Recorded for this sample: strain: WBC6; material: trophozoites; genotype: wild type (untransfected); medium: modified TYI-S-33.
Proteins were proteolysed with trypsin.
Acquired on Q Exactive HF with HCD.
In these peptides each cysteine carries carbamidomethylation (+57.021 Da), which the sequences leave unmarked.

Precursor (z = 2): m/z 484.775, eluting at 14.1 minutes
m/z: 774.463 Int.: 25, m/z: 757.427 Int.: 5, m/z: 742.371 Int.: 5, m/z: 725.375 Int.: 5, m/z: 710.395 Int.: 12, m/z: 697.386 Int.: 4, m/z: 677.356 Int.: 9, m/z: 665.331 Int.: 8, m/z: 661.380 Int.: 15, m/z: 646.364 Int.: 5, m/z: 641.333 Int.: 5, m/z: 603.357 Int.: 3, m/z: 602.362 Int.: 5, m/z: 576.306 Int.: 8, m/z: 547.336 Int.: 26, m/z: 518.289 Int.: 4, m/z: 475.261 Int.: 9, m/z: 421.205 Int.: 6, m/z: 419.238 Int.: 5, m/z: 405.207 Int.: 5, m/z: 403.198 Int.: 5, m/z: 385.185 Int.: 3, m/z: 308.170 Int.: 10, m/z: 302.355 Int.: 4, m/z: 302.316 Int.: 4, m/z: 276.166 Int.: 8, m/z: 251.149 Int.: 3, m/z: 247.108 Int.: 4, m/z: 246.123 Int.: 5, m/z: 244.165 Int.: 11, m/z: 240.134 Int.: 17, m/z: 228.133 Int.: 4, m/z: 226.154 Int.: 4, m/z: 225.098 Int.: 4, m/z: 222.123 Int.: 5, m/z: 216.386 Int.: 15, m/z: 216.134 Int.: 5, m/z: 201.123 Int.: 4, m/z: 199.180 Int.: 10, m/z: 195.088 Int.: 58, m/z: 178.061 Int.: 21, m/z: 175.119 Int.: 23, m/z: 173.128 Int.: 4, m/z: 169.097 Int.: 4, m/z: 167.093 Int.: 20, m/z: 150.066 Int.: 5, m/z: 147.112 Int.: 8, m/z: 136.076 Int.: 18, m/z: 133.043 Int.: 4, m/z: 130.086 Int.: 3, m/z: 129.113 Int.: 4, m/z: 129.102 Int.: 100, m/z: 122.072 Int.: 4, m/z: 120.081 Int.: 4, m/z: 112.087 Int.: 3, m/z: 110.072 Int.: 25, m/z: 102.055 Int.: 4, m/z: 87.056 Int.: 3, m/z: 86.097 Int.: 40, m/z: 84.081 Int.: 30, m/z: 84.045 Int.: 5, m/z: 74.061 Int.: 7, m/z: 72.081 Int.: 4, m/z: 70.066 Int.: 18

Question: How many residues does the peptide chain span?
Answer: 8 residues in total.

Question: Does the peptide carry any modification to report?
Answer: None to report.

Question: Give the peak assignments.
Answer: y1 = 147.112, y2 = 244.165, y4 = 547.336, y5 = 661.380, y6 = 774.463, b2 = 195.088, b3 = 308.170, b6 = 725.375, y1-18 = 129.102, y1-17 = 130.086, y2-18 = 226.154, y6-17 = 757.427, a2 = 167.093, a6 = 697.386, immonium P = 70.066, immonium K-17 = 84.081, immonium L/I = 86.097, immonium N = 87.056, immonium H = 110.072, immonium R-17 = 112.087, immonium F = 120.081, immonium R = 129.113

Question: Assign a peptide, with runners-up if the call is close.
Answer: GHLNRFPK
Probability: 0.99

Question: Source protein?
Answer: Ribosomal protein L14p/L23e (QR46_4628, A0A132NMU8), residues 48 to 55.

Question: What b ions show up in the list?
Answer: b2, b3 and b6.

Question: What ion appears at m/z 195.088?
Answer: The peak at m/z 195.088 belongs to b2, i.e. the first 2 residues (GH), charge 1+.